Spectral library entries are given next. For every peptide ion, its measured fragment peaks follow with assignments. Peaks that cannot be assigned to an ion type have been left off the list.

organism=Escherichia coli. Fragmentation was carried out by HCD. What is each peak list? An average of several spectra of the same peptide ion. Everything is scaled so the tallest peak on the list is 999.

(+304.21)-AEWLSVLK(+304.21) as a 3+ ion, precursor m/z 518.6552
102.056 118 immonium E
159.093 669 immonium W
305.211 235 intact tag
376.249 390 b1
451.320 999 y1
452.330 148 y1 13C
477.304 119 a2
505.294 683 b2
564.406 411 y2
663.380 164 a3
691.378 394 b3
750.502 110 y4
804.463 76 b4
873.479 270 b5-H2O
Estimated probability: 99%

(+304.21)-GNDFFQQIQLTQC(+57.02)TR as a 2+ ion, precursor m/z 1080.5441
101.072 100 immonium Q
175.120 369 y1
230.116 57 TQ internal
242.152 60 QI internal
276.169 77 y2
305.211 134 intact tag
362.234 394 b1
419.175 113 y3-NH3
436.201 127 y3
448.283 61 a2
476.277 266 b2
564.260 127 y4
591.307 999 b3
665.309 279 y5
710.379 119 a4
738.377 314 b4
778.395 224 y6
857.455 74 a5
885.450 233 b5
889.427 62 y7-NH3
906.455 341 y7
1013.504 221 b6
1019.538 256 y8
1071.546 61 precursor-H2O²⁺
1072.041 249 precursor-NH3²⁺
1130.569 84 y9-NH3
1141.562 275 b7
1147.590 190 y9
1254.654 108 b8
1258.623 70 y10-NH3
1275.663 248 y10
1382.710 95 b9
1422.714 195 y11
1569.803 360 y12
1570.805 390 y12 13C
1684.821 79 y13
1685.808 104 y13 13C
1798.849 90 y14
Estimated probability: 99%

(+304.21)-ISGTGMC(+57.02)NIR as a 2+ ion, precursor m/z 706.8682
104.054 137 immonium M
133.044 76 immonium C(cam)
158.094 153 y1-NH3
175.120 621 y1
288.205 126 y2
305.211 418 intact tag
385.220 81 y3-NH3
390.301 129 a1
418.297 512 b1
544.345 135 b3-H2O
562.277 75 y4
720.415 86 b5
750.342 146 y6
908.414 218 y8
995.446 841 y9
1108.530 999 b8-NH3
1125.517 73 b8
Estimated probability: 99%

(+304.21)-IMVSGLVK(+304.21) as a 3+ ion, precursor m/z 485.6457
104.054 195 immonium M
258.147 50 SGL internal
305.212 268 intact tag
390.302 104 a1
418.297 999 b1
451.319 837 y1
521.346 61 a2
549.339 438 b2
550.401 217 y2
648.410 114 b3
735.445 63 b4
774.451 68 b5-H2O
792.463 200 b5
905.550 51 b6
Estimated probability: 99%

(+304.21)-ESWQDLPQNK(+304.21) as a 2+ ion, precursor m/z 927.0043
101.072 48 immonium Q
159.093 65 immonium W
226.120 163 PQ internal
305.212 227 intact tag
340.164 126 PQN internal
406.258 103 a1
434.255 739 b1
451.319 320 y1
493.294 69 a2
503.276 105 b2-H2O
521.288 335 b2
565.363 182 y2
679.376 147 a3
689.356 93 b3-H2O
707.372 150 b3
773.449 51 y4-NH3
790.476 699 y4
835.429 181 b4
903.564 252 y5
917.996 49 precursor-H2O²⁺
918.500 74 precursor-NH3²⁺
918.990 54 precursor-NH3²⁺ 13C
932.441 59 b5-H2O
950.457 999 b5
1018.590 100 y6
1035.552 96 a6
1045.519 54 b6-H2O
1063.543 486 b6
1419.765 79 y9
Estimated probability: 99%